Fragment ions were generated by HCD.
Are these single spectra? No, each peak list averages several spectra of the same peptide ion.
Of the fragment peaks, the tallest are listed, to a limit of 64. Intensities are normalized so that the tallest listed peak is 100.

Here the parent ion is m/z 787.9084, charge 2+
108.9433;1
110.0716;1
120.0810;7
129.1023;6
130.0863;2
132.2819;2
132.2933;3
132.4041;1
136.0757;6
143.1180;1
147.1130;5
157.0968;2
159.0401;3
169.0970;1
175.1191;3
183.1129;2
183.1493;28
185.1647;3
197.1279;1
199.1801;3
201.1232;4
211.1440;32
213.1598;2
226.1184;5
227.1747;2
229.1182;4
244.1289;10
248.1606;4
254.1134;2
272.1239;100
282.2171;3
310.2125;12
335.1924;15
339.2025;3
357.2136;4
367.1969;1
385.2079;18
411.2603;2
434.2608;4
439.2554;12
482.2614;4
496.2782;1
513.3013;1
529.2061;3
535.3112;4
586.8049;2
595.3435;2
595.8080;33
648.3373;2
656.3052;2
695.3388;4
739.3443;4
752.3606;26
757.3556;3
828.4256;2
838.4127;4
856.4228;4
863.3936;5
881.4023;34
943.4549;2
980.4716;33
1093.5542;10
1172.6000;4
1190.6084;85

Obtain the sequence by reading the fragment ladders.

The precursor at m/z 787.9084, charge 2+, has a neutral mass of 1573.802 Da.

y ions in order from the C-terminus, measured from water plus a proton (19.018):
y1 147.1130: +128.0952 = K
y2 248.1606: +101.0476 = T
y3 335.1924: +87.0318 = S
y4 434.2608: +99.0684 = V
y5 535.3112: +101.0504 = T
y 695.3388: +160.0276 = a gap that may be C + G (this step gives no order)
y 752.3606: +57.0218 = G
y 881.4023: +129.0417 = E
y 980.4716: +99.0693 = V
y 1093.5542: +113.0826 = L/I
y 1190.6084: +97.0542 = P
From the end of the y ladder to the whole peptide (MH+): 384.20 = residues left unassigned

b ions read from the N-terminal end; the starting point is a proton (1.007):
b1 159.0401: +158.0328 = D with the terminal +43.01
b2 272.1239: +113.0838 = L/I
b3 385.2079: +113.0840 = L/I
b4 482.2614: +97.0535 = P
b5 595.3435: +113.0821 = L/I

These singly charged ions give only part of the sequence: [Carbamyl]-DLLPLVEG<gap 160.0276>TVSTK. Leu and Ile weigh the same, so both are written L.

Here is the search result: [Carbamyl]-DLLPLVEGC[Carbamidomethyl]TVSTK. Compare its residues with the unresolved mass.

The gap of 160.0276 is C[Carbamidomethyl], calculated 160.031.
The peptide's calculated mass is 1573.802 Da.

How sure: firm
Assignments: 129.10 is y1-H2O | 130.09 is y1-NH3 | 147.11 is y1 | 159.04 is b1 | 183.11 is internal TV-H2O | 183.15 is internal LP-CO | 185.16 is internal LV-CO | 199.18 is internal LL-CO | 201.12 is internal TV | 211.14 is internal LP | 213.16 is internal LV | 227.17 is internal LL | 229.12 is internal VE | 244.13 is a2 | 248.16 is y2 | 254.11 is b2-H2O | 272.12 is b2 | 310.21 is internal PLV | 335.19 is y3 | 357.21 is a3 | 367.20 is b3-H2O | 385.21 is b3 | 434.26 is y4 | 439.26 is internal PLVE | 482.26 is b4 | 496.28 is internal PLVEG | 535.31 is y5 | 586.80 is y11-H2O^2 | 595.34 is b5 | 595.81 is y11^2 | 656.31 is internal PLVEGC[Carbamidomethyl] | 695.34 is y6 | 752.36 is y7 | 863.39 is y8-H2O | 881.40 is y8 | 980.47 is y9 | 1093.55 is y10 | 1172.60 is y11-H2O | 1190.61 is y11